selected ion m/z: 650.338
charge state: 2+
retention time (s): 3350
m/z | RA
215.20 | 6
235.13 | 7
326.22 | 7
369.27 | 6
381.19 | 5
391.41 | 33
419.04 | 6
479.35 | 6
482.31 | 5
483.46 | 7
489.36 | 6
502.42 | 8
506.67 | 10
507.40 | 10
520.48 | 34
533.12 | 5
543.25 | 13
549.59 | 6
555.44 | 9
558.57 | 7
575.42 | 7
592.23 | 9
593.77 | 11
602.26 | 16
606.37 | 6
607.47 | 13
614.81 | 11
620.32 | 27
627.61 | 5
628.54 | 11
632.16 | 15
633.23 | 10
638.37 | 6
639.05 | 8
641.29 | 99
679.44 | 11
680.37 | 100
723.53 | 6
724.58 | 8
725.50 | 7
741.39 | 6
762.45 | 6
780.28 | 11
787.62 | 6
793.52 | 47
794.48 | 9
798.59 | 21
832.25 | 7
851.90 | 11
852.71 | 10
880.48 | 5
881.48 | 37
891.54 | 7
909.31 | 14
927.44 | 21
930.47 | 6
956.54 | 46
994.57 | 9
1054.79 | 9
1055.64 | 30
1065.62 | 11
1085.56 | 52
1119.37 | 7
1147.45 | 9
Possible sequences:
  MLGAEGGEGFVVK[+6.0201] [99%]
Elemental formula: C51[13C]6H92N14O18S
Calculated monoisotopic mass: 1298.6636 Da
Cleavages seen: 6 of 12
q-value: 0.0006
Protein match: Heterogeneous nuclear ribonucleoprotein H (Hnrnph1, O35737)
Protein positions: 2-14
Protein's organism: Mus musculus
Peak assignments:
y5 555.44
y7 741.39
y8 798.59
y9 927.44
y11 1055.64
b5 502.42
b12 1147.45
y2-NH3 235.13
y7-H2O 723.53
y7-NH3 724.58
p-H2O++ 641.29

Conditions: This sample is of Mus musculus origin. Experimental condition: strain: TtT/GF; material: cultured cells; silac mix: vehicle (light) and TGFβ (heavy); fraction: fraction 4. Proteolysis was carried out with trypsin. Data were collected on LTQ Orbitrap. Fragment tolerance: 0.5 m/z.